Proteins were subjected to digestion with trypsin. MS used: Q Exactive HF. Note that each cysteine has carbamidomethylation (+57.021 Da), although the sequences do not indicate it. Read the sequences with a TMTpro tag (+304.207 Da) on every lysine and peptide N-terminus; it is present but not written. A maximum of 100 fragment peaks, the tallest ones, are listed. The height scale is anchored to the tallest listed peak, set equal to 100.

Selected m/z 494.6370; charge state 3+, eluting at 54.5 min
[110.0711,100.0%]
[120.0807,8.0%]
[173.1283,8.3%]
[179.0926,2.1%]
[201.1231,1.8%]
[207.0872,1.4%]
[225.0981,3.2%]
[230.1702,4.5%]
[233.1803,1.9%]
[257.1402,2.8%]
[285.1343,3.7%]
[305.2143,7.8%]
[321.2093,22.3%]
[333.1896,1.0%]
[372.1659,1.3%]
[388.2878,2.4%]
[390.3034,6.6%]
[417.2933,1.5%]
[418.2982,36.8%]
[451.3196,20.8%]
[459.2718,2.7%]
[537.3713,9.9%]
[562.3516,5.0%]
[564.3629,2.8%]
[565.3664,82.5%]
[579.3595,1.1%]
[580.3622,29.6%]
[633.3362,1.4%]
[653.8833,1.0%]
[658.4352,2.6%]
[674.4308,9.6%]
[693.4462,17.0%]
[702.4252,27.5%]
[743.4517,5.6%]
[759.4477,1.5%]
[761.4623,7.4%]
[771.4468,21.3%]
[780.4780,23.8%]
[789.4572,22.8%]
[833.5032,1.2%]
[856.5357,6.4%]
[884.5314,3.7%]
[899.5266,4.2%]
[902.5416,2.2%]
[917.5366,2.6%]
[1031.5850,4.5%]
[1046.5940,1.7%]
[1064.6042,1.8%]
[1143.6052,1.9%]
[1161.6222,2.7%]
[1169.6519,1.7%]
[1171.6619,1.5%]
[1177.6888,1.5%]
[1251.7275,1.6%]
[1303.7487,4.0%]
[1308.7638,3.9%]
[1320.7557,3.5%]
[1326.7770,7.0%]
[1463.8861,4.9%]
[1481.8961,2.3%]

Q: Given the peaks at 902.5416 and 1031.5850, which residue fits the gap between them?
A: Taking the difference yields 129.0434, in agreement with glutamate (E), residue mass 129.0426.

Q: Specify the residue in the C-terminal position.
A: The residue is lysine (K).

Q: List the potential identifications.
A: LFHSLEK
Assignment confidence: almost certain

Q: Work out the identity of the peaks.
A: 451.3196 = y1, 580.3622 = y2, 693.4462 = y3, 780.4780 = y4, 917.5366 = y5, 459.2718 = y5^2, 1064.6042 = y6, 418.2982 = b1, 565.3664 = b2, 702.4252 = b3, 789.4572 = b4, 902.5416 = b5, 1031.5850 = b6, 562.3516 = y2-H2O, 899.5266 = y5-H2O, 1046.5940 = y6-H2O, 771.4468 = b4-H2O, 884.5314 = b5-H2O, 390.3034 = a1, 537.3713 = a2, 674.4308 = a3, 761.4623 = a4, 1481.8961 = p, 173.1283 = int(SL-CO), 201.1231 = int(SL), 207.0872 = int(HS-H2O), 225.0981 = int(HS), 257.1402 = int(FH-CO), 285.1343 = int(FH), 372.1659 = int(FHS), 110.0711 = immonium H, 120.0807 = immonium F, 305.2143 = intact tag

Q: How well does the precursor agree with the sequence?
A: The calculated value is m/z 494.6372, and the resulting error is -0.5 ppm.

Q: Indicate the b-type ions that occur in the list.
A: b1, b2, b3, b4, b5 and b6.

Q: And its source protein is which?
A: Protein Hook homolog 3 (Hook3, A0A8I5ZWS4), residues 643 to 649; number of other genes with the same peptide: 1.